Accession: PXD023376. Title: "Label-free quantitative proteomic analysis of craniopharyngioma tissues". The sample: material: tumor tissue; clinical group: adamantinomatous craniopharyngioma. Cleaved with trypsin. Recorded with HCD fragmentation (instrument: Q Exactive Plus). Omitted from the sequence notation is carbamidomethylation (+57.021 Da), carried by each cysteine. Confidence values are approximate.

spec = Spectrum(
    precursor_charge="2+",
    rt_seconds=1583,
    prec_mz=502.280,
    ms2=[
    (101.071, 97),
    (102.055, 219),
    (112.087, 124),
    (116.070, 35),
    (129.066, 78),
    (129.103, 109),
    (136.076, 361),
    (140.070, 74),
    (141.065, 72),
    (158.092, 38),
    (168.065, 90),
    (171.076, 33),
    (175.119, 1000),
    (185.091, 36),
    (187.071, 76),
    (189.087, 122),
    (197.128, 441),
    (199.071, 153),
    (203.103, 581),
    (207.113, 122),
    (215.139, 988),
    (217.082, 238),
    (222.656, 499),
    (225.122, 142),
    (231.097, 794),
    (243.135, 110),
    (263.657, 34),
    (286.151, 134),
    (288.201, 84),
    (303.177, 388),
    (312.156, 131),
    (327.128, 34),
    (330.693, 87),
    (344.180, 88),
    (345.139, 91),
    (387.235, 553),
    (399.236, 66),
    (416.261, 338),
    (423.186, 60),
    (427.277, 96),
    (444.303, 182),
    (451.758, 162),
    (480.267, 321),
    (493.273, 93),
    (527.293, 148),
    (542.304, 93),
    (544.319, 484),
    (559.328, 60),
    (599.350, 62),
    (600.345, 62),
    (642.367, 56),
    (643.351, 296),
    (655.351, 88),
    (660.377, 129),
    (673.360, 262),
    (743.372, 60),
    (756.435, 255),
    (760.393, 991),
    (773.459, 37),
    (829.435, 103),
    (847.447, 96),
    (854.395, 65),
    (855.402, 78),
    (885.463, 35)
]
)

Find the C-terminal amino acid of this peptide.
Arginine, i.e. R.

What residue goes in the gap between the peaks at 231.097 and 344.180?
The spacing of 113.083 matches leucine or isoleucine (L/I), whose residue mass is 113.084.

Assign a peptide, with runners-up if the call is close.
* TEITDLRR 98%

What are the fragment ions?
ion	m/z
y1	175.119
y3	444.303
y4	559.328
y5	660.377
y5^2+	330.693
y6	773.459
y6^2+	387.235
y7^2+	451.758
b2	231.097
b3	344.180
b7	829.435
y1-17	158.092
y3-17	427.277
y4-17	542.304
y5-18	642.367
y5-17	643.351
y6-17	756.435
a2	203.103
prec-18^2+	493.273
imm. E	102.055
imm. R-17	112.087
Further peaks fit a co-eluting peptide: ELSEQIQR, charge 2, m/z 501.76; its peaks: b2 243.135, y2 303.177, y3 416.261, y4 544.319, y5 673.360, y6 760.393